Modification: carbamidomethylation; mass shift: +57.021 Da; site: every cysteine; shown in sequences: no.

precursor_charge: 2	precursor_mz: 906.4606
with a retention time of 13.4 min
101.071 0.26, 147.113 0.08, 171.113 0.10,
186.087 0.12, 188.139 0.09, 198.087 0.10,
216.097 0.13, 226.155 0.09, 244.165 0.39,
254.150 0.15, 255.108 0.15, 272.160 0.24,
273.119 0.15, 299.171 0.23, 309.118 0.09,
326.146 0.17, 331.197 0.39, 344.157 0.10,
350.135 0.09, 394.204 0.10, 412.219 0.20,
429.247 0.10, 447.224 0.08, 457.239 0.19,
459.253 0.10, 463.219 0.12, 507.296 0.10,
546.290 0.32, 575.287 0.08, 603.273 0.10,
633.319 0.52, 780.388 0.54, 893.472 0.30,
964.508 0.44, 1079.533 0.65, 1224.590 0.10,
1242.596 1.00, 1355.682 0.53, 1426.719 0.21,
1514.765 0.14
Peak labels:
147.11,y1 +K
244.17,y2 +P
331.20,y3 +S
459.25,y4 +Q
546.29,y5 +S
633.32,y6 +S
780.39,y7 +F
893.47,y8 +L
964.51,y9 +A
1079.53,y10 +D
1242.60,y11 +Y
1355.68,y12 +L
1426.72,y13 +A
171.11,b2 +IG
299.17,b3 +Q
457.24,b5 +SA
226.16,y2-H2O
1224.59,y11-H2O
429.25,a5
186.09,int(GQ)
198.09,int(QS-H2O)
216.10,int(QS)
254.15,int(SAL-H2O)
255.11,int(GQS-H2O)
272.16,int(SAL)
273.12,int(GQS)
344.16,int(GQSA)
350.14,int(YDA)
447.22,int(DALF)
463.22,int(ALYD)
101.07,immonium Q
Rank 1: IGQSALYDALFSSQSPK (secure, 99%)
Mods: none | Explained intensity: 88%

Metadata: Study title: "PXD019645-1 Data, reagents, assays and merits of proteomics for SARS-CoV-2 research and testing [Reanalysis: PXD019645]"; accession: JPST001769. The peptides come from proteins digested with trypsin. Instrument: Orbitrap Fusion Lumos.